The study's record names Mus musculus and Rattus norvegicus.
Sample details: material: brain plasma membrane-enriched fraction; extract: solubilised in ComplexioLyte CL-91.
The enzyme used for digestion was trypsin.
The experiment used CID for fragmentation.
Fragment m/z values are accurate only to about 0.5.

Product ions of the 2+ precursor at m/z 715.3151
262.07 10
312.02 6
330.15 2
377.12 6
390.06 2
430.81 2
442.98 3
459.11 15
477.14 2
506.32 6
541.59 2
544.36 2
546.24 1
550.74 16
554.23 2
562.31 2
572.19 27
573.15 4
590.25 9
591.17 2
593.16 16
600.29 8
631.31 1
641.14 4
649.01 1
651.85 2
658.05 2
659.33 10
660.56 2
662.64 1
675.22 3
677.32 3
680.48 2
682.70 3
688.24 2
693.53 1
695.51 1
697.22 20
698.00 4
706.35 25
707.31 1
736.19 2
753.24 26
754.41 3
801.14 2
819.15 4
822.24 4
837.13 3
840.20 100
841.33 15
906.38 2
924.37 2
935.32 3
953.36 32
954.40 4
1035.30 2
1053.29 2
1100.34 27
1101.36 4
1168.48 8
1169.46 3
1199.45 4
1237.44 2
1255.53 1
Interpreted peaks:
262.07	y2
377.12	y3
593.16	y5
753.24	y6
840.20	y7
953.36	y8
1100.34	y9
550.74	y9^2+
1199.45	y10
600.29	y10^2+
330.15	b3
477.14	b4
590.25	b5
677.32	b6
924.37	b8
1053.29	b9
1168.48	b10
736.19	y6-NH3
822.24	y7-H2O
935.32	y8-H2O
312.02	b3-H2O
459.11	b4-H2O
572.19	b5-H2O
659.33	b6-H2O
906.38	b8-H2O
1237.44	b11-H2O
562.31	a5
706.35	precursor-H2O^2+
573.15	b5-H2O iso1
591.17	b5 iso1
754.41	y6 iso1
841.33	y7 iso1
954.40	y8 iso1
1101.36	y9 iso1
1169.46	b10 iso1
Top hit: ETVFLSC[+57.0215]SEDSR, 0.99
PTMs: carbamidomethylation on C7; Formula: C58H92N16O24S; Theoretical neutral mass: 1428.6191 Da; Share of listed intensity explained: 83%; Backbone bonds with an ion: 9 of 11; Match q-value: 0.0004; Protein: Methylosome protein WDR77 (Wdr77, Q4QR85); Protein positions: 180-191